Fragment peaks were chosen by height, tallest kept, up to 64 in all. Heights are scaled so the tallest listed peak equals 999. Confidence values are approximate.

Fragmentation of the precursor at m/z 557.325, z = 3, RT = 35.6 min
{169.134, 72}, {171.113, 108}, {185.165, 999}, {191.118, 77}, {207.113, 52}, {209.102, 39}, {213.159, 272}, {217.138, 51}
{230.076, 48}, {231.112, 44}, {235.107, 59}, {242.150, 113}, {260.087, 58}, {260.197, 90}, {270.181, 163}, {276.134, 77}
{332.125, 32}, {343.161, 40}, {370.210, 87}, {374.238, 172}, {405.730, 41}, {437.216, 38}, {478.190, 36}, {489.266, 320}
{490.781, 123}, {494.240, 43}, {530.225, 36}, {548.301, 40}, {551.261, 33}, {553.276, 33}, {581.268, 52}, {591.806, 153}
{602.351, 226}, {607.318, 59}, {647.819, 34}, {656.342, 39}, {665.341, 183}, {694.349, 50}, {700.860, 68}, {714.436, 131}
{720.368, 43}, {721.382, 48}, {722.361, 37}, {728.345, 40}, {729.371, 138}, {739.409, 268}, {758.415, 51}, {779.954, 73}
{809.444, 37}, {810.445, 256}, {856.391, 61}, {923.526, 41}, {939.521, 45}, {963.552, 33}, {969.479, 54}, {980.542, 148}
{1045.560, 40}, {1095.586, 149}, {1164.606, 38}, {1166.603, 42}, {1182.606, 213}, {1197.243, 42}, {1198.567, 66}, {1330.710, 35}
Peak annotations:
374.238 → y3 +INK
489.266 → y4 +D
602.351 → y5 +I
739.409 → y6 +H
370.210 → y6(2+)
Possible sequences: {"LKKLYTSPHIDINK": "strong"}
Calculated monoisotopic mass: 1668.9563 Da | Cleavages seen: 4 of 13 | Neutral mass: 1668.953 Da | Stretches of unproven order: L1-P8, I12-K14

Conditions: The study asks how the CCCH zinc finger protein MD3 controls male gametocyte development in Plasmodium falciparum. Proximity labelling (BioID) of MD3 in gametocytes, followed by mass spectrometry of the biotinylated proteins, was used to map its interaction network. Experimental condition: organism: Plasmodium falciparum. The proteins had been digested by trypsin. How were the ions fragmented? By HCD.